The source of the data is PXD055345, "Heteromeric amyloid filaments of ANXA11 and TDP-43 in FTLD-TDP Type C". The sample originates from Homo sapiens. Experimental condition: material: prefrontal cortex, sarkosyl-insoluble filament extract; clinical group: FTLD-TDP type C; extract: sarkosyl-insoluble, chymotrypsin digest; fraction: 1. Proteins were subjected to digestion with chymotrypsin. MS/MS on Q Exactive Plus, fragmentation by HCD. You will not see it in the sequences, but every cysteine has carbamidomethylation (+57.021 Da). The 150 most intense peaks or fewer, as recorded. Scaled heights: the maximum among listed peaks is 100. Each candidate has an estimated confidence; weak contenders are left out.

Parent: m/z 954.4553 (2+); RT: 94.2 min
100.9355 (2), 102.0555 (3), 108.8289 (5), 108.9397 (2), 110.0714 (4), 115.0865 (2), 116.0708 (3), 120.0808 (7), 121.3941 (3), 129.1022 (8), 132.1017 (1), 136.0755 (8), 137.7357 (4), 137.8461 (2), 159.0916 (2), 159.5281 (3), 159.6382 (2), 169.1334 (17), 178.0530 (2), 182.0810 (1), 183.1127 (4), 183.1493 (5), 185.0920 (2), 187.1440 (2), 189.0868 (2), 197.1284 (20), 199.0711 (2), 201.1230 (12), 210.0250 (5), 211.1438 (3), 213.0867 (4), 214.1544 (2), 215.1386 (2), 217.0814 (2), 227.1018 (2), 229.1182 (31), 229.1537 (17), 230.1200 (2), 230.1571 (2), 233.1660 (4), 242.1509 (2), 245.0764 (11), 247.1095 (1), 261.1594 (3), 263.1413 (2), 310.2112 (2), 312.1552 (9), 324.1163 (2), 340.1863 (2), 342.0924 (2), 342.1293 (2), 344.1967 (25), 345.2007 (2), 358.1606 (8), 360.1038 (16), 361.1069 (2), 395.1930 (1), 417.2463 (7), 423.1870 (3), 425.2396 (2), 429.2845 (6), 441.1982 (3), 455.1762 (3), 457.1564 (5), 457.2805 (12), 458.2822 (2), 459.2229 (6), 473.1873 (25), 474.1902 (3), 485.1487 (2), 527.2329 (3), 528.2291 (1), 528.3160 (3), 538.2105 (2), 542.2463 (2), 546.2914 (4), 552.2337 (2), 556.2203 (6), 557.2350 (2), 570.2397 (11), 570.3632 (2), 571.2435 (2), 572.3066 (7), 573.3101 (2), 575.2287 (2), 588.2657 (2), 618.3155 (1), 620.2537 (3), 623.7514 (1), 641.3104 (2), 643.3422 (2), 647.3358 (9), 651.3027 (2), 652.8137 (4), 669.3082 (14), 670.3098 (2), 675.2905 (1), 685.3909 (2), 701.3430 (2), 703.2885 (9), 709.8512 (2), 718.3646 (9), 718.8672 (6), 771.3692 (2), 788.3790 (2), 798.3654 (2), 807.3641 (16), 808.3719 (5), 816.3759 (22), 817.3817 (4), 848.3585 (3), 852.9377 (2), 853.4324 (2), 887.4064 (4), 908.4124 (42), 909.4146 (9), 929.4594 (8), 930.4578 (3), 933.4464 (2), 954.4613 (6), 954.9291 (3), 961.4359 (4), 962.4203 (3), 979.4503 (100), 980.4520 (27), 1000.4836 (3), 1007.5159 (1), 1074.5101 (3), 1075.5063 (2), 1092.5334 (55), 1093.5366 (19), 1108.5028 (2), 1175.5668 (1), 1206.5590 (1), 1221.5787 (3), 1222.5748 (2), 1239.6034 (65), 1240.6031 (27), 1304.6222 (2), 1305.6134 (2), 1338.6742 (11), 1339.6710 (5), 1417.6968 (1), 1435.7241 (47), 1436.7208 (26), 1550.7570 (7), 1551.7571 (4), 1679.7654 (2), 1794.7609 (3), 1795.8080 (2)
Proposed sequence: IDEDPVFIATCTEREL
Match confidence: confident
Other contenders: n/a
Molecular formula: C82H130N20O30S; Calculated mass: 1906.8982 Da; Error: -1.2 ppm; Bonds covered: 13 of 15; Protein match: PiggyBac transposable element-derived protein 5 (PGBD5, Q8N414); Residues: 260-275; Organism: Homo sapiens
Annotation: y1 at 132.10, y3 at 417.25, y4 at 546.29, y5 at 647.34, y6 at 807.36, y7 at 908.41, y8 at 979.45, y9 at 1092.53, y10 at 1239.60, y11 at 1338.67, y12 at 1435.72, y12^2+ at 718.36, y13 at 1550.76, b2 at 229.12, b3 at 358.16, b4 at 473.19, b5 at 570.24, b6 at 669.31, b7 at 816.38, b8 at 929.46, y8-H2O at 961.44, y8-NH3 at 962.42, y12-NH3^2+ at 709.85, b4-H2O at 455.18, b5-H2O at 552.23, b6-H2O at 651.30, b7-H2O at 798.37, a2 at 201.12, a5 at 542.25, a6 at 641.31, a7 at 788.38, p^2+ at 954.46, internal-PV-CO at 169.13, internal-DP-CO at 185.09, internal-PV at 197.13, internal-DP at 213.09, internal-DE-CO at 217.08, internal-FI-CO at 233.17, internal-DE at 245.08, internal-FI at 261.16, internal-DPV at 312.16, internal-EDP-H2O at 324.12, internal-DED-H2O at 342.09, internal-EDP at 342.13, internal-PVF at 344.20, internal-DED at 360.10, internal-EDPV at 441.20, internal-DEDP at 457.16, internal-PVFI at 457.28, internal-DPVF at 459.22, internal-PVFIA at 528.32, E immonium at 102.06, F immonium at 120.08, b2 iso1 at 230.12, internal-PVF iso1 at 345.20, internal-DED iso1 at 361.11, internal-PVFI iso1 at 458.28, b4 iso1 at 474.19, b5 iso1 at 571.24, b6 iso1 at 670.31, y12^2+ iso1 at 718.87, y6 iso1 at 808.37, b7 iso1 at 817.38, y7 iso1 at 909.41, b8 iso1 at 930.46, y8 iso1 at 980.45, y9 iso1 at 1093.54, y10 iso1 at 1240.60, y11 iso1 at 1339.67, y12 iso1 at 1436.72, y13 iso1 at 1551.76